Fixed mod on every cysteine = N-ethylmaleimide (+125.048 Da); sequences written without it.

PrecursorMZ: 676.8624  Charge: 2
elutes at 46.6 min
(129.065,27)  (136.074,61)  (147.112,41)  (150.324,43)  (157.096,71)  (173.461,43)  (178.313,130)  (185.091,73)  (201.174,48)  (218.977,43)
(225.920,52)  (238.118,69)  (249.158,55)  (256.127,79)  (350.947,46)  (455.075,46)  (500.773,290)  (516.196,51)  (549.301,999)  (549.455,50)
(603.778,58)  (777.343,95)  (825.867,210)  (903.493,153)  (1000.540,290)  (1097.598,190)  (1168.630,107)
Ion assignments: y1 +K 147.112; y9 903.493; y10 +P 1000.540; y10²⁺ 500.773; y11 +P 1097.598; y11²⁺ 549.301; y12 +A 1168.630; b2 +SP 185.091; b3 +A 256.127; b3-H2O 238.118; a2 157.096
Assignment: SPAPPPTTPGGVFK, probability 0.90
Modified residues: none; Precursor error: -2.5 ppm; Intensity explained: 69%; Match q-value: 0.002; Neutral mass: 1351.710 Da

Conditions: The study's record names Yarrowia lipolytica and Rhodotorula toruloides. Conditions of this sample: strain: IFO0880; material: cells; method: label-free data-dependent acquisition, Orbitrap Fusion Lumos. The enzyme used for digestion was trypsin. Fragmentation = HCD.